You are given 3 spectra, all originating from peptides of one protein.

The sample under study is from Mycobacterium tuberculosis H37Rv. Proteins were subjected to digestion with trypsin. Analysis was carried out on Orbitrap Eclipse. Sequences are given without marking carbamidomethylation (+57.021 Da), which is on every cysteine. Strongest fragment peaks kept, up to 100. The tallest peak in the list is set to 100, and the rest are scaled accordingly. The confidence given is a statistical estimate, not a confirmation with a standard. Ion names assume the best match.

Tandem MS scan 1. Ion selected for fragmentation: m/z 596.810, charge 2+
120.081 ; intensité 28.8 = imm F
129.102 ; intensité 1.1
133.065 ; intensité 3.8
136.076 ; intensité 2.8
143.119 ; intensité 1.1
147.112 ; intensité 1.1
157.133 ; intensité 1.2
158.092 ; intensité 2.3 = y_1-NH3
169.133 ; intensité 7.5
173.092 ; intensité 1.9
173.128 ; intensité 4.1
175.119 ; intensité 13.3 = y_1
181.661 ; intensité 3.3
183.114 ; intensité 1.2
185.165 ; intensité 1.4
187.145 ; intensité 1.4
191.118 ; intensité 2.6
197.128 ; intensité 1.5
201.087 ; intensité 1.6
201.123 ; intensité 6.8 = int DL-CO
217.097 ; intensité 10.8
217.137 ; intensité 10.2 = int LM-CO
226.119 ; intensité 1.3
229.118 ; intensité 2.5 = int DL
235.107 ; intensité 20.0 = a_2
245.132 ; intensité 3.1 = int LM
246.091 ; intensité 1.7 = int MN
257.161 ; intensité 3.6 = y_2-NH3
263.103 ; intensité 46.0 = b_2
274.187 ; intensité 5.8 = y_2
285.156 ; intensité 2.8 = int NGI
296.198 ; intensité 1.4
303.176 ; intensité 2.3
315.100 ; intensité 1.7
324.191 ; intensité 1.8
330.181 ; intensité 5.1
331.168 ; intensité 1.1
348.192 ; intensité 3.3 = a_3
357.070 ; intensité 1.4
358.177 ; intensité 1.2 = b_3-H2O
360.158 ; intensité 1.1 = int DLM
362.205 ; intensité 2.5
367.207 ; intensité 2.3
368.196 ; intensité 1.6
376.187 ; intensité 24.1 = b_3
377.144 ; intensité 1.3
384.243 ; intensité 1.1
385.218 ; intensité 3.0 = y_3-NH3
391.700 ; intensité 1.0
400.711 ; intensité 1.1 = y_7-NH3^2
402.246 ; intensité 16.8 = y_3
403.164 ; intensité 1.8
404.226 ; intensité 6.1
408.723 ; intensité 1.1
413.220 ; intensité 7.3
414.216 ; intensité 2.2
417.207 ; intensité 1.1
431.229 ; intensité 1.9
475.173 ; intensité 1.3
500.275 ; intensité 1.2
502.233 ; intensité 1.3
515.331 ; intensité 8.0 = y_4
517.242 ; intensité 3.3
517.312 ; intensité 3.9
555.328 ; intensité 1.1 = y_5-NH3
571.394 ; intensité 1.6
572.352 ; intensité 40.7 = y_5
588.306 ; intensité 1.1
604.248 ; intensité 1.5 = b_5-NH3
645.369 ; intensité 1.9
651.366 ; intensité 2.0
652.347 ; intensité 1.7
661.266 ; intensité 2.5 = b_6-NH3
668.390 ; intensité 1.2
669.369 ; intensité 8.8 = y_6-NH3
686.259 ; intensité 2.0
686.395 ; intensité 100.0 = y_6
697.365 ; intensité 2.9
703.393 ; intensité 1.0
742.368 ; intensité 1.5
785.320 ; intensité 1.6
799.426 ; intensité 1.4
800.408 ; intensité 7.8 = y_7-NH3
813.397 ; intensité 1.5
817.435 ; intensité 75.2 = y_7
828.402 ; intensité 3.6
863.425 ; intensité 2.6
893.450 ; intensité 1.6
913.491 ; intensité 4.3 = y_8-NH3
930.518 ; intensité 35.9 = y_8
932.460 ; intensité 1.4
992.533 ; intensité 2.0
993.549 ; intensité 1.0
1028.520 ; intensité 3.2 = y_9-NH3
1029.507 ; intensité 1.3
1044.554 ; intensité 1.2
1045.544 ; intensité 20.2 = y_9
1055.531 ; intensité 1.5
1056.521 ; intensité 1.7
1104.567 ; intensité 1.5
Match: FDLMNGIQVR 99%

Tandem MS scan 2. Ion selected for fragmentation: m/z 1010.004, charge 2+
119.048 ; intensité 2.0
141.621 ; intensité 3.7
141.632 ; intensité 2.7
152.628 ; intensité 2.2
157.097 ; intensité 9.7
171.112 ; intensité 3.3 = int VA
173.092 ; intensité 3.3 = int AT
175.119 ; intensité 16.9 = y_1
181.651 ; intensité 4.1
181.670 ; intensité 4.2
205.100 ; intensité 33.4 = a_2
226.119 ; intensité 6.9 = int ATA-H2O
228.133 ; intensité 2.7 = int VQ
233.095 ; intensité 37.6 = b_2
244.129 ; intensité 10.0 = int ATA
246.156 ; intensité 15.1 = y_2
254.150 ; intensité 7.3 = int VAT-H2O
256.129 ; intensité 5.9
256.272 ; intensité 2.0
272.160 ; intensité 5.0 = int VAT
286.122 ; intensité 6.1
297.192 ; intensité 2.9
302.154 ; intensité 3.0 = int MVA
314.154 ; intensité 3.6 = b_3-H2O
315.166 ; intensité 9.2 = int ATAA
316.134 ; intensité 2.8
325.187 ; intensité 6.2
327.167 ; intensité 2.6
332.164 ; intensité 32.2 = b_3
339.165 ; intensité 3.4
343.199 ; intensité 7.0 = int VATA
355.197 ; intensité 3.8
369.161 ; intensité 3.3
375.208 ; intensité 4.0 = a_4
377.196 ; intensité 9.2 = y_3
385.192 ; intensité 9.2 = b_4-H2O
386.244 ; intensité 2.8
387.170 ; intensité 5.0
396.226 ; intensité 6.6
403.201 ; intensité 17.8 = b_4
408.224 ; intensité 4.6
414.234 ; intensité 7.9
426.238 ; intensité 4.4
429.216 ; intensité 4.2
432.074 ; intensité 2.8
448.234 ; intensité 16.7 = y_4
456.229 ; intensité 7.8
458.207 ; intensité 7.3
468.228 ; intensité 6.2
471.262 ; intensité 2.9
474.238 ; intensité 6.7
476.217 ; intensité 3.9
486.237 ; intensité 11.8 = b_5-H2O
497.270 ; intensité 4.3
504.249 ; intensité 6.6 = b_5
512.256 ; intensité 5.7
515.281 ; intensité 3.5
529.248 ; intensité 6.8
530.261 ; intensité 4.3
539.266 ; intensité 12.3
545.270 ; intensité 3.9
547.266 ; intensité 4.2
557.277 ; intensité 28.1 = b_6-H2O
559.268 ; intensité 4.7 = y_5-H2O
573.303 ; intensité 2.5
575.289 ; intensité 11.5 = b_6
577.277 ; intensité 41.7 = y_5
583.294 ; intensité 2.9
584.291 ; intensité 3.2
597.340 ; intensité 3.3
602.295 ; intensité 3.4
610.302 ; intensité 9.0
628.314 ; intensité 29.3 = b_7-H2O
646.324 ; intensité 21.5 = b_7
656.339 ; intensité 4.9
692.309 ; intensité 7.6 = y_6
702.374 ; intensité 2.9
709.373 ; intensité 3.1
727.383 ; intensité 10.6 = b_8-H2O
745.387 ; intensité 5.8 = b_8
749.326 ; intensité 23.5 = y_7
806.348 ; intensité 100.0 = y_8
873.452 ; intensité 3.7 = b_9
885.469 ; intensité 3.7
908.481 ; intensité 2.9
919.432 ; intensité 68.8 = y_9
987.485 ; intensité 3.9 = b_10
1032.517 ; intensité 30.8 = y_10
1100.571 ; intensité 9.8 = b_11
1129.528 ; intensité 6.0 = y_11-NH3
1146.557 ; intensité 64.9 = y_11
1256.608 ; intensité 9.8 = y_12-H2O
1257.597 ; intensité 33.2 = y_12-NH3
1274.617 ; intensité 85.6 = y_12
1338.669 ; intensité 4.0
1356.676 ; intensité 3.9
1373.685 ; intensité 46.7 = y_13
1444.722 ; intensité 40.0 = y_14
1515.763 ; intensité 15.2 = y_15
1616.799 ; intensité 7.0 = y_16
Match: TMVATAAVQNLLGGDEAMAR 99%

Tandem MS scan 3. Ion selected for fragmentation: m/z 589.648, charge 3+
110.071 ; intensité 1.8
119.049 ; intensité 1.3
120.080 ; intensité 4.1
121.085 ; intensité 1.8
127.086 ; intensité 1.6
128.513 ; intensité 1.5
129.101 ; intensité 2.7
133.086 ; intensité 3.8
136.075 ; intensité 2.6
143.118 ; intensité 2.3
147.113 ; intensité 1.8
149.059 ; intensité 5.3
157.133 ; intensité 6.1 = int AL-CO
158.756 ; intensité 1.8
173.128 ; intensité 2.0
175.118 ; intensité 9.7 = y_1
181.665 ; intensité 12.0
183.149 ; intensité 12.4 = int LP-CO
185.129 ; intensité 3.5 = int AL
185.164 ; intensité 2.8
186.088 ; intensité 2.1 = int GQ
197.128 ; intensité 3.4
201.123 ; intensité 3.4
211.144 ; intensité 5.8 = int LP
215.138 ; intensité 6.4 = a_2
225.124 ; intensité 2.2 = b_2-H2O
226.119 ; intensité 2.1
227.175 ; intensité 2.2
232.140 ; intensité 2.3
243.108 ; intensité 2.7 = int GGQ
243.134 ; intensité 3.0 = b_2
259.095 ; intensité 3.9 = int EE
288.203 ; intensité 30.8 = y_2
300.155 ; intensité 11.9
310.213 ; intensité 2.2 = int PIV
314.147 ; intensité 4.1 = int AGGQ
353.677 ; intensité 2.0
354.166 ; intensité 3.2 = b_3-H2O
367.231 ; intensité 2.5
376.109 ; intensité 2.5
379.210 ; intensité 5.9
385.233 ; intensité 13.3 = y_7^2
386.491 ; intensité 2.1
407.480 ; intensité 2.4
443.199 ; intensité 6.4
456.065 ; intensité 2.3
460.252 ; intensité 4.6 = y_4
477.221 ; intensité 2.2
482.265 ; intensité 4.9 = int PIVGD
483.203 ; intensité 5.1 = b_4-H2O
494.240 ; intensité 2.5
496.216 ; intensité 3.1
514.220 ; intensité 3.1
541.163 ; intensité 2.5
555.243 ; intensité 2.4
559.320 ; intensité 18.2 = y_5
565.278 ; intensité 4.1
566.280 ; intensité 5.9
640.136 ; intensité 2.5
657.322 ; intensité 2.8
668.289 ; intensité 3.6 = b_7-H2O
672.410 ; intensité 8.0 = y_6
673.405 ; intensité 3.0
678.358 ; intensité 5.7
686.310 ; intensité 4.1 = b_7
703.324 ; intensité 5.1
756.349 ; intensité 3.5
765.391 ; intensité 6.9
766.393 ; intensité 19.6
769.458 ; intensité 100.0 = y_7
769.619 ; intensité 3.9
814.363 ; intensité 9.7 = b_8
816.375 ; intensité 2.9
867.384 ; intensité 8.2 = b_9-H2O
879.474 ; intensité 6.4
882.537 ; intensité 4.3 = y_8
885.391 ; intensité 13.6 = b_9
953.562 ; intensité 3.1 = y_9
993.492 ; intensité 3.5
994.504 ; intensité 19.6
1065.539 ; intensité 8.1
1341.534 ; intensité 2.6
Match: ELEEAGGQALPIVGDIR 99%

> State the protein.
Possible iron-regulated short-chain dehydrogenase/reductase (Rv3224, O05842).

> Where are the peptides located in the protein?
ELEEAGGQALPIVGDIR (55-71), FDLMNGIQVR (113-122), TMVATAAVQNLLGGDEAMAR (194-213).

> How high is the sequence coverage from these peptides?
Sequence coverage is 17% (47 of 282 residues).